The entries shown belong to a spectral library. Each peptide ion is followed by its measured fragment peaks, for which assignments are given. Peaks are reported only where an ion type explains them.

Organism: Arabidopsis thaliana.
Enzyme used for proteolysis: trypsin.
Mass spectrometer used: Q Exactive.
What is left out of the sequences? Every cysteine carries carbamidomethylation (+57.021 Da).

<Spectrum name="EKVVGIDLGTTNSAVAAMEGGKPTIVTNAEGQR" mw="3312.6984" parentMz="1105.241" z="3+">
<masses>357.21 438.27 456.29 513.30 560.28 593.31 608.38 626.39 657.36 674.32 684.36 685.87 714.38 723.41 741.42 769.41 775.37 778.41 813.94 836.50 844.42 854.50 874.44 879.94 911.51 915.46 965.00 986.51 987.52 1000.51 1012.55 1044.03 1062.22 1065.05 1088.57 1099.24 1101.06 1113.59 1151.58 1167.61 1185.62 1202.10 1221.60 1230.61 1278.65 1287.15 1296.68 1313.71 1335.66 1344.67 1367.71 1370.74 1385.72 1401.21 1410.72 1420.71 1427.75 1429.72 1466.79 1470.24 1484.79 1528.77 1537.80 1556.81 1687.84 1758.88 1829.91 1886.95 1928.98 2000.01</masses>
<heights>8.2 2.3 4.5 1.7 1.2 1.6 4.1 4.4 1.9 1.9 1.3 1.0 3.2 1.9 5.4 1.2 6.1 2.7 1.7 1.6 2.5 3.4 7.8 2.9 2.1 5.2 3.0 1.4 3.4 2.8 1.9 3.9 2.3 1.7 3.0 31.7 7.1 1.7 12.7 3.1 100.0 10.7 5.4 52.5 2.1 34.8 1.4 5.9 8.3 63.7 1.9 7.2 3.0 17.5 2.1 10.3 33.4 84.4 1.9 6.8 5.1 16.9 3.3 22.9 25.2 27.8 33.8 4.6 13.1 8.2</heights>
<annotation>"b3" "b4-H2O" "b4" "b5" "y5" "y11^2+" "b6-H2O" "b6" "y12^2+" "y6" "b14-H2O^2+" "y13^2+" "y14^2+" "b7-H2O" "b7" "b16-H2O^2+" "y7" "b16^2+" "b17^2+" "b8-H2O" "y16^2+" "b8" "y8" "y17^2+" "b9" "y18^2+" "y19^2+" "y30^3+" "y9" "y20^2+" "b10" "y21^2+" "y32^3+" "b22^2+" "y10" "prec-H2O^3+" "y22^2+" "b23^2+" "y23^2+" "y11-H2O" "y11" "y24^2+" "y25-H2O^2+" "y25^2+" "y26-NH3^2+" "y26^2+" "b13-H2O" "y12" "y27-H2O^2+" "y27^2+" "b14-H2O" "y13" "b14" "y28^2+" "y14-NH3" "y29-H2O^2+" "y14" "y29^2+" "b15-H2O" "y30-H2O^2+" "b15" "y31^2+" "b16-H2O" "y15" "y16" "y17" "y18" "b19" "y19" "y20"</annotation>
</Spectrum>
Est. probability: 99%